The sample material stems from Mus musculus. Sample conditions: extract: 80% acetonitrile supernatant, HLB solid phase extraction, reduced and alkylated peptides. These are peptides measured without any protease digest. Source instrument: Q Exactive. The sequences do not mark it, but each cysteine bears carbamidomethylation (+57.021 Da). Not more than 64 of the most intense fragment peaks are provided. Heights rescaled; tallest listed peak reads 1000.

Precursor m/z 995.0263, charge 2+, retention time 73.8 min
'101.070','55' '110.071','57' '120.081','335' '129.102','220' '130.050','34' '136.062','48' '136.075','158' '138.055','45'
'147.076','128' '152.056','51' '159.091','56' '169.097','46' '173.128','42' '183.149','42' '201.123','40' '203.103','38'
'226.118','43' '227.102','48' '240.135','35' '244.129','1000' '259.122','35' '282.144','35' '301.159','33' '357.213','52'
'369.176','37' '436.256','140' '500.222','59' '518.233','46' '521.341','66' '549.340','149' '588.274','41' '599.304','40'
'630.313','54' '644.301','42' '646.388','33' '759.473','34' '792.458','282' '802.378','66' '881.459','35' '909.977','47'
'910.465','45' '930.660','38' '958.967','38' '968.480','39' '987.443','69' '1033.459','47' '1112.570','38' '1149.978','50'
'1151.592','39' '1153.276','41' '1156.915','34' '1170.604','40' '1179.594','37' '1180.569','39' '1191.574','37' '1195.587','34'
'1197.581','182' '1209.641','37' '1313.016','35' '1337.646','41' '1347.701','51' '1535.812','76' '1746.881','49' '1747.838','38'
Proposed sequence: GNLDPFGTGQPLPPLQIPQ
Probability: 0.90
Mass error: +0.7 ppm; Backbone bonds with an ion: 7 of 18; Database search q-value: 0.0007; Protein: Protein transport protein Sec31A (Sec31a, Q3UPL0); Precursor neutral mass: 1988.038 Da; Order taken from the database: G1-F6, G7-T8, G9-Q10, P11-L12, P13-Q16
Peak labels: 244.129 -> y2 | 120.081 -> F immonium | 792.458 -> y7 | 1197.581 -> b12 | 549.340 -> internal PPLQI | 436.256 -> internal QPLP | 147.076 -> y1 | 987.443 -> b10 | 802.378 -> b8 | 101.070 -> Q immonium | 357.213 -> y3 | 227.102 -> y2-NH3 | 226.118 -> y2-H2O | 644.301 -> b6 | 588.274 -> internal PFGTGQ | 1180.569 -> b12-NH3 | 130.050 -> y1-NH3 | 646.388 -> internal PLPPLQ